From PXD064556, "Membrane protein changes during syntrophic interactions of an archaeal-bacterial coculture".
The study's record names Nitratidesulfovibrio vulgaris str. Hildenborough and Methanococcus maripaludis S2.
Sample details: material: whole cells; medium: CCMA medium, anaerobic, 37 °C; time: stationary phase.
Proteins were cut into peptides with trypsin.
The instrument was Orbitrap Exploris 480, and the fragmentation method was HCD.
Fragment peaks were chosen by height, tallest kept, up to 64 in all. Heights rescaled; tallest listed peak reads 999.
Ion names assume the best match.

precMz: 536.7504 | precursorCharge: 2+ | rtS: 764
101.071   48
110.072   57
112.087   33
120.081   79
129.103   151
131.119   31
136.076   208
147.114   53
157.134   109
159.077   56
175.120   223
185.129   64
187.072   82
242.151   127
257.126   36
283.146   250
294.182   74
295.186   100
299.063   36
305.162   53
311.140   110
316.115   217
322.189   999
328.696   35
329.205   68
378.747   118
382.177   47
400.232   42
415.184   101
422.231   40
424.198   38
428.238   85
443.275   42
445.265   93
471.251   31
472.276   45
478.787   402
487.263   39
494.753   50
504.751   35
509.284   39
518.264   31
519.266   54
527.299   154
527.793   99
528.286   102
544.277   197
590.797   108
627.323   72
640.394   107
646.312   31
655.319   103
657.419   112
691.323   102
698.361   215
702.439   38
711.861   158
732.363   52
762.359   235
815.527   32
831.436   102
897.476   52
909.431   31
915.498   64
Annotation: y_1 at 175.120 | y_4 at 400.232 | y_5 at 487.263 | y_7 at 691.323 | y_8 at 762.359 | y_9 at 909.431 | b_2 at 311.140 | b_3 at 382.177 | y_7-CH4SO at 627.323 | y_8-CH4SO at 698.361 | a_2 at 283.146 | precursor-CH4SO++ at 504.751 | imm. R-NH3 at 112.087 | imm. F at 120.081 | imm. Y at 136.076
Candidates, best first:
#1 YFAM(ox)GSGPAR - confident, 99%
Calculated monoisotopic mass: 1071.4808 Da; Precursor error: +5.1 ppm; Share of listed intensity explained: 25%; Bonds covered: 6 of 9; Taxon: Methanococcus maripaludis
Probably mixed in: DAEVLVGGRR/2 at m/z 536.30, with b_2 at 187.072 | b_3 at 316.115 | b_4 at 415.184 | y_4 at 445.265 | y_6 at 657.419 | b_9 at 897.476